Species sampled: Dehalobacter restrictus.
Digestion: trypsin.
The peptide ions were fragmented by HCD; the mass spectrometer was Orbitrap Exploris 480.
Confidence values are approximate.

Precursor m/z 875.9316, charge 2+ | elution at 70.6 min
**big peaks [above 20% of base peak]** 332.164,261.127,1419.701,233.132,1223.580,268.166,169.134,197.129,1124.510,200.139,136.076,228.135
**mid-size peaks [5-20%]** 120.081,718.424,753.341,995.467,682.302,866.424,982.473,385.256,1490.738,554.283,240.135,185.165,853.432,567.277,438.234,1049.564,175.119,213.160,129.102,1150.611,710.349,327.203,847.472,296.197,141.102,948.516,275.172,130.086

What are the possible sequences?
M(ox)IAPVVEELADEYAGK
Posterior probability: 99%
Runners-up: nothing close

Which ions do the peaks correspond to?
275.172  y3+
438.234  y4+
567.277  y5+
682.302  y6+
753.341  y7+
866.424  y8+
995.467  y9+
1124.510  y10+
1223.580  y11+
1419.701  y13+
710.349  y13++
1490.738  y14+
261.127  b2+
332.164  b3+
129.102  y1-H2O+
130.086  y1-NH3+
197.129  b2-CH4SO+
268.166  b3-CH4SO+
233.132  a2+
296.197  int(PVV)
554.283  int(PVVEE)
136.076  imm Y

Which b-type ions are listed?
b2 and b3.

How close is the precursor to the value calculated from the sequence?
Computed m/z 875.9320, giving -0.5 ppm error.

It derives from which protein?
Thioredoxin (trxA, A0A857DJF5), residues 39 to 54.

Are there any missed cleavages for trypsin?
No.